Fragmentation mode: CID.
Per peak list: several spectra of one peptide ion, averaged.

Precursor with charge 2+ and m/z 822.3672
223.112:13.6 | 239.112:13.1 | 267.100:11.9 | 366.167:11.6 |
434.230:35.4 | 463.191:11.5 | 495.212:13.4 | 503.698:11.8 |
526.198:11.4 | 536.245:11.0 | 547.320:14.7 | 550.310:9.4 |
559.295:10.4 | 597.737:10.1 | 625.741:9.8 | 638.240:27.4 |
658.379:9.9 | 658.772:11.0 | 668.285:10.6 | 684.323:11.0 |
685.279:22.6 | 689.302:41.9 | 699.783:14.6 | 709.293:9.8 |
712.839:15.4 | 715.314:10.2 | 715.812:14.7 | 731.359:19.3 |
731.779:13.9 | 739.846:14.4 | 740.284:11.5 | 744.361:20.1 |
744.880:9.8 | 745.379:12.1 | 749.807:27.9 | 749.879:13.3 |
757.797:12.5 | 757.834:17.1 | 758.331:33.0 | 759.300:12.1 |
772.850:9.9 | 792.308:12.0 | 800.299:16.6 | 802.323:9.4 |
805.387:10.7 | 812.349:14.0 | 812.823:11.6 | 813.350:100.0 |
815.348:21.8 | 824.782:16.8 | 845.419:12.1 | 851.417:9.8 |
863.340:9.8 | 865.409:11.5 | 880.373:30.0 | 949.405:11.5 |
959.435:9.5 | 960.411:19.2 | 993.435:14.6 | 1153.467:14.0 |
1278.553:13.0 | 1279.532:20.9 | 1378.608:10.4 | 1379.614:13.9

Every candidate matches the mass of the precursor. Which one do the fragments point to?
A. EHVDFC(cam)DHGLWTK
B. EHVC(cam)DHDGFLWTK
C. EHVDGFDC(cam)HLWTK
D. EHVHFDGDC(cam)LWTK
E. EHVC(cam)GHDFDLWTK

C, EHVDGFDC(cam)HLWTK.

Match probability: 0.99
Marked peaks: 434.230 y3 | 547.320 y4 | 959.435 y7 | 1278.553 y10 | 689.302 y11++ | 757.834 y12++ | 267.100 b2 | 366.167 b3 | 685.279 b6 | 800.299 b7 | 463.191 b4-H2O | 740.284 b12-H2O++ | 239.112 a2 | 813.350 precursor-H2O++ | 526.198 internal DC(cam)HL